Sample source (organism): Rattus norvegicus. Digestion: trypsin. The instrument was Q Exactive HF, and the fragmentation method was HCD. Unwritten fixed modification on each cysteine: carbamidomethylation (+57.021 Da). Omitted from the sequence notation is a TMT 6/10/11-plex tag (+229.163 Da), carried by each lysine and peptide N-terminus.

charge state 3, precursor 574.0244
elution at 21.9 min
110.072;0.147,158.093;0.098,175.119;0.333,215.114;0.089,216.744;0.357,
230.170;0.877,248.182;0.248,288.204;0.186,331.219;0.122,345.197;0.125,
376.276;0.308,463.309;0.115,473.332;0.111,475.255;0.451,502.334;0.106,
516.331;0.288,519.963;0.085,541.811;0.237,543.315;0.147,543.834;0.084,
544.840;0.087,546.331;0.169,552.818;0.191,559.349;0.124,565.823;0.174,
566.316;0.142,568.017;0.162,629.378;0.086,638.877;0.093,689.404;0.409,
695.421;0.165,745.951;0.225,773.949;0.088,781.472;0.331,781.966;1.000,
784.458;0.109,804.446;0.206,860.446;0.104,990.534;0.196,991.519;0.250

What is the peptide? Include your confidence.
1. TIETKPESK (98%)

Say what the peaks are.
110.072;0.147 unknown,158.093;0.098 unknown,175.119;0.333 unknown,215.114;0.089 unknown,216.744;0.357 unknown,
230.170;0.877 cleaved tag,248.182;0.248 unknown,288.204;0.186 unknown,331.219;0.122 b1+,345.197;0.125 unknown,
376.276;0.308 y1+,463.309;0.115 y2+,473.332;0.111 unknown,475.255;0.451 unknown,502.334;0.106 unknown,
516.331;0.288 b5++,519.963;0.085 unknown,541.811;0.237 unknown,543.315;0.147 unknown,543.834;0.084 unknown,
544.840;0.087 unknown,546.331;0.169 unknown,552.818;0.191 unknown,559.349;0.124 unknown,565.823;0.174 unknown,
566.316;0.142 unknown,568.017;0.162 parent-H2O+++,629.378;0.086 b7++,638.877;0.093 y7++,689.404;0.409 y4+,
695.421;0.165 y8++,745.951;0.225 unknown,773.949;0.088 unknown,781.472;0.331 unknown,781.966;1.000 unknown,
784.458;0.109 unknown,804.446;0.206 unknown,860.446;0.104 unknown,990.534;0.196 unknown,991.519;0.250 unknown